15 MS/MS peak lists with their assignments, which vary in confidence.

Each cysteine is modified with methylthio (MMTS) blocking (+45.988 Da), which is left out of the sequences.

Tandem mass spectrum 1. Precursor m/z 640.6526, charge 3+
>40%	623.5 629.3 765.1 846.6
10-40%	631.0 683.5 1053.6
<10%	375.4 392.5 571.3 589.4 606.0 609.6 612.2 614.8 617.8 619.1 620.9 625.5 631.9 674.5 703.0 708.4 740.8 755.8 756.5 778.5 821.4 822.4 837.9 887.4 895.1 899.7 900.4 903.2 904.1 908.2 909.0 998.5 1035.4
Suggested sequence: NNYYDDVIEYLDKKK
P(correct): 0.90
Other possibilities: n/a
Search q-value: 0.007
Fragment ions:
375.4: b3-17
392.5: b3
614.8: y5-17
683.5: y11^2
765.1: y12^2
846.6: y13^2

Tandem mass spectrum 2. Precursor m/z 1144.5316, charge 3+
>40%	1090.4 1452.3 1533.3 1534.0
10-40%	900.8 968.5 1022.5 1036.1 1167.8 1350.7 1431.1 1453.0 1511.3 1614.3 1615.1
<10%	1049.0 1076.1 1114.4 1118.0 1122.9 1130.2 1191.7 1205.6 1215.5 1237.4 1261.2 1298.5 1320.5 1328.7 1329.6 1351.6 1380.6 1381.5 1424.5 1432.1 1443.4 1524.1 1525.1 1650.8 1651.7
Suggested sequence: no peptide assigned

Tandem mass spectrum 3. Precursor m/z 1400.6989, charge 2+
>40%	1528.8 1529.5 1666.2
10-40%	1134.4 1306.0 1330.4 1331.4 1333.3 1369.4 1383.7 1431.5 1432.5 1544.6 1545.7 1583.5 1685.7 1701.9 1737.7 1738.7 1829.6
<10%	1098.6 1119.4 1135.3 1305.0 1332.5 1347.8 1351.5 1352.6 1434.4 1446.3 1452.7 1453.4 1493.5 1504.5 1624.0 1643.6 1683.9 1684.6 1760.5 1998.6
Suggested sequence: QFNVVNPATGEVITPVPDMDVSDVEK
P(correct): 0.60
Other possibilities: n/a
Fragment ions:
1134.4: y10
1135.3: y10+i
1330.4: y12
1331.4: y12+i
1351.5: b13-18
1369.4: b13
1431.5: y13
1432.5: y13+i
1452.7: b14-18
1453.4: b14-17
1544.6: y14
1545.7: y14+i
1643.6: y15
1829.6: y17

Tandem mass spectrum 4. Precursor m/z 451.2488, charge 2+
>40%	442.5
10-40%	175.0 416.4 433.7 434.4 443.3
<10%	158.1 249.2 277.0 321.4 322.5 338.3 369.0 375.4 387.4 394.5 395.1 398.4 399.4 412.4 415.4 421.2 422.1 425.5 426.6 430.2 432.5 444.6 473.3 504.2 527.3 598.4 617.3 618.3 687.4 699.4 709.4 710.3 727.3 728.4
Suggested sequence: QRIEAER
P(correct): 0.65
Other possibilities: QRLEAER (0.20)
The sequence fits with Ile and with Leu.
Fragment ions under the best match:
158.1: y1-17
175.0: y1
442.5: precursor-18^2
527.3: b4
598.4: b5
617.3: y5
618.3: y5+i
709.4: b6-18
727.3: b6
728.4: b6+i

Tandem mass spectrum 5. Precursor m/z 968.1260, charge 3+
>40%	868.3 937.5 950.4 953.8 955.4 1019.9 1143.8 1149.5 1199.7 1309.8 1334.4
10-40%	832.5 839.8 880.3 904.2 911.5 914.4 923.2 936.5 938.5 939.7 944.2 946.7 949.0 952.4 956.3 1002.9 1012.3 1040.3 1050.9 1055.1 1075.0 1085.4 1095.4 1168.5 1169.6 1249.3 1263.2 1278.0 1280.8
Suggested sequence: no confident match

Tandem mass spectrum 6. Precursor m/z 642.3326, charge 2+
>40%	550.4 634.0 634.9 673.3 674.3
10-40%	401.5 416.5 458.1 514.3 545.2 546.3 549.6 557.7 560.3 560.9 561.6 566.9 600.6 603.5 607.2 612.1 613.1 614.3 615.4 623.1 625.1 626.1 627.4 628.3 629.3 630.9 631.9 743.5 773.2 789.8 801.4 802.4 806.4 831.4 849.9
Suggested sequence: (-17.03)-QEELKQEQLR
P(correct): 0.30
Other possibilities: (-17.03)-QEEIKQEQLR (0.30)
The sequence fits with Ile and with Leu.
Fragment ions under the best match:
458.1: y7^2
545.2: y4
673.3: y5
801.4: y6

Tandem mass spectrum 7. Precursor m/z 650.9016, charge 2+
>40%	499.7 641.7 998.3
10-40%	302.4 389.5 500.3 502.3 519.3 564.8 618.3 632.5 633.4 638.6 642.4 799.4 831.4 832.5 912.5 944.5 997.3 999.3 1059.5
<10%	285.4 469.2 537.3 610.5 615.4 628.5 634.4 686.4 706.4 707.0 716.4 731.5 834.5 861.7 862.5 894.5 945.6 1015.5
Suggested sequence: LQNLTLVTLASK
P(correct): 0.75
Other possibilities: n/a
Fragment ions:
469.2: b4
502.3: y5-17
519.3: y5
618.3: y6
641.7: precursor-18^2
731.5: y7
832.5: y8
1059.5: y10

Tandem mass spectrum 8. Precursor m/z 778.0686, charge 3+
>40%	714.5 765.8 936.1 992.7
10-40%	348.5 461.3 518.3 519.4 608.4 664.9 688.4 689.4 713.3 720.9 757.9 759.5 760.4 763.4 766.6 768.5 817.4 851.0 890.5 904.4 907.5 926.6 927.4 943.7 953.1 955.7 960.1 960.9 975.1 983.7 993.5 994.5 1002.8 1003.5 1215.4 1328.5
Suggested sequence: unknown

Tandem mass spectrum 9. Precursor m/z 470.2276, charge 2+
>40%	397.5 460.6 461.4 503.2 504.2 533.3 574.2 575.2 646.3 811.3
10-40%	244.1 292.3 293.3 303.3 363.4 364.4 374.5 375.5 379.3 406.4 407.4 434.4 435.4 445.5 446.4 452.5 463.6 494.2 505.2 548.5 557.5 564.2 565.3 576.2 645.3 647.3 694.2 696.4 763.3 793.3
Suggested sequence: GADYSAEVK
P(correct): 0.90
Other possibilities: n/a
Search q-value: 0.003
Fragment ions:
244.1: b3
406.4: y7^2
461.4: precursor-18^2
494.2: b5
533.3: y5
694.2: b7
696.4: y6
793.3: b8
811.3: y7

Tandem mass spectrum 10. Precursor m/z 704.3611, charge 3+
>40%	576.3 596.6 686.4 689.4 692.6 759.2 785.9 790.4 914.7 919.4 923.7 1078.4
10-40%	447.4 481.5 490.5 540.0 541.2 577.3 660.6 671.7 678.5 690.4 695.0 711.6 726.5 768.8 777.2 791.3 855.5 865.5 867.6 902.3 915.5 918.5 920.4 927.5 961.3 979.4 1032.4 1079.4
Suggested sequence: no confident match

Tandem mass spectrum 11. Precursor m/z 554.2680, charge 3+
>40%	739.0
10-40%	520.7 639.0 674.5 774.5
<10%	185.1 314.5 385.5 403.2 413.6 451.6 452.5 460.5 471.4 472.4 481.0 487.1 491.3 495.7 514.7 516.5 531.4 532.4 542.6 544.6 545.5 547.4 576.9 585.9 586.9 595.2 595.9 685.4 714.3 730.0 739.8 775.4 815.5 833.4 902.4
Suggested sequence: LAEASQAADESERQR
P(correct): 0.98
Other possibilities: n/a
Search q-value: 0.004
Fragment ions:
185.1: b2
495.7: y8^2
531.4: y9^2
595.2: y10^2
639.0: y11^2
674.5: y12^2
730.0: y13-18^2
739.0: y13^2
774.5: y14^2

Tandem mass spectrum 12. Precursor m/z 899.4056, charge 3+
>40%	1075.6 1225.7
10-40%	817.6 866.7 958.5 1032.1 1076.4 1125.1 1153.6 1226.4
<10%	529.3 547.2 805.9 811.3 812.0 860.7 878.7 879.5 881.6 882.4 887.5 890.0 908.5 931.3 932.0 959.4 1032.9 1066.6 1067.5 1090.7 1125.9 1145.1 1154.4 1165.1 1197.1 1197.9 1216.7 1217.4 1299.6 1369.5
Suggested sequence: VFGSGVSFTGNEQQCEENYASLKR
P(correct): 0.90
Other possibilities: n/a
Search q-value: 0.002
Fragment ions:
529.3: b6-18
547.2: b6
817.6: y22^3
866.7: y23^3
879.5: y14^2
958.5: y16^2
1032.1: y17^2
1066.6: y18-18^2
1075.6: y18^2
1125.1: y19^2
1153.6: y20^2
1197.1: y21^2
1225.7: y22^2

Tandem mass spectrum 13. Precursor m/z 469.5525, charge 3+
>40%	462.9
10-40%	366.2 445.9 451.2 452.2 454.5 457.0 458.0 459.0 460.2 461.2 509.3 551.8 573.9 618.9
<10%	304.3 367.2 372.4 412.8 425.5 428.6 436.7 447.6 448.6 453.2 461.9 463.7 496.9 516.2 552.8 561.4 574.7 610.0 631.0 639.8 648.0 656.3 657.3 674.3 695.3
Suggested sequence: GLDEHRGHDENK
P(correct): 0.95
Other possibilities: n/a
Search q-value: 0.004
Fragment ions:
452.2: b8^2
496.9: y8^2
509.3: b9^2
561.4: y9^2
573.9: b10^2
618.9: y10^2
631.0: b11^2

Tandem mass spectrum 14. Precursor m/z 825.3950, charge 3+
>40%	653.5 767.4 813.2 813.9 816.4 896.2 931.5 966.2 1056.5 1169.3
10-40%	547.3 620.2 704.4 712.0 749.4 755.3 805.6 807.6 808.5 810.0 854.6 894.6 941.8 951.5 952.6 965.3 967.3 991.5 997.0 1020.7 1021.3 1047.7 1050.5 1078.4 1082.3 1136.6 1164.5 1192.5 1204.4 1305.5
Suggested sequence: unidentified

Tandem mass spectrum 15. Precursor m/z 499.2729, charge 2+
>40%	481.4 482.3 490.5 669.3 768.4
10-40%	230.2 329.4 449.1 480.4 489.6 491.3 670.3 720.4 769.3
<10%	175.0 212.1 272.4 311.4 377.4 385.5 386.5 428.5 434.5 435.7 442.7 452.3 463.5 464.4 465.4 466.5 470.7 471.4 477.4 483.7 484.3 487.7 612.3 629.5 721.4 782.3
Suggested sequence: TKVGYTGGSK
P(correct): 0.60
Other possibilities: n/a
Fragment ions:
212.1: b2-18
230.2: b2
449.1: y9^2 or y5
490.5: precursor-18^2
612.3: y6
669.3: y7
670.3: y7+i
768.4: y8
769.3: y8+i

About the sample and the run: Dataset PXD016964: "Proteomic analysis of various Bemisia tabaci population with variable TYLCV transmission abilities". Sample origin: Bemisia tabaci. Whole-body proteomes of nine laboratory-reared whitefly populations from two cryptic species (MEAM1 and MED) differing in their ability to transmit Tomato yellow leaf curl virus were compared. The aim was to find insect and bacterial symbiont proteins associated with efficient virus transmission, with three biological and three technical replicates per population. Experimental condition: material: whole adult insects; medium: cotton seedlings. Peptides were produced with trypsin as the protease. Acquisition instrument: LTQ Orbitrap Velos. The fragment scans are low resolution (about ±0.5 m/z).